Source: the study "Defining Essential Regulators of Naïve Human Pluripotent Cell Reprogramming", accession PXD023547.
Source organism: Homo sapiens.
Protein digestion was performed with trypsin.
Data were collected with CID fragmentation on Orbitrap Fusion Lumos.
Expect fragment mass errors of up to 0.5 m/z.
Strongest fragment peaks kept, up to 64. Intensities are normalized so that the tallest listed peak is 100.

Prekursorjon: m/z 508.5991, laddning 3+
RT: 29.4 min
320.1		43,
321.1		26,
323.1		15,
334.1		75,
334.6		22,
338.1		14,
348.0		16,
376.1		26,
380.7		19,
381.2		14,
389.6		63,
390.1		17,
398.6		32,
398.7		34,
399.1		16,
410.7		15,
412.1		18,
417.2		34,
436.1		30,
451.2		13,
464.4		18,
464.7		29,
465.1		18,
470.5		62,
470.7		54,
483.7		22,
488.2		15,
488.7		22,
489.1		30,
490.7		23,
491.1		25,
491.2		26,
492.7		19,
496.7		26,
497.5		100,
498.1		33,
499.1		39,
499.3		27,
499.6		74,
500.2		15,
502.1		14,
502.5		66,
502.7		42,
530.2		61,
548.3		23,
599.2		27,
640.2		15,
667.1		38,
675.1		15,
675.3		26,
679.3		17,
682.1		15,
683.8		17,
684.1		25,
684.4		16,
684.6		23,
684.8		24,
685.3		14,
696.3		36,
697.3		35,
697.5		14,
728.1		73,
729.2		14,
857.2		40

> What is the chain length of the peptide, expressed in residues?
A total of 8 residues.

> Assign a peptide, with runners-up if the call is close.
[TMTpro]-MYEEHLK[Glutaryl]R (strong, 90%)

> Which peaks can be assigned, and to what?
ion	m/z
y2	417.2
y3	530.2
y4	667.1
y4^2+	334.1
y5^2+	398.7
b1	436.1
b2	599.2
b3	728.1
b4	857.2
b5^2+	497.5
b7^2+	675.3
prec-H2O^3+	502.5
b3 iso1	729.2

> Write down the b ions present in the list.
b1, b2, b3, b4, b5 and b7.

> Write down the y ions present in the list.
y2, y3, y4 and y5.

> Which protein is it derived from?
Enhancer of rudimentary homolog (ERH, P84090), residues 35 to 42.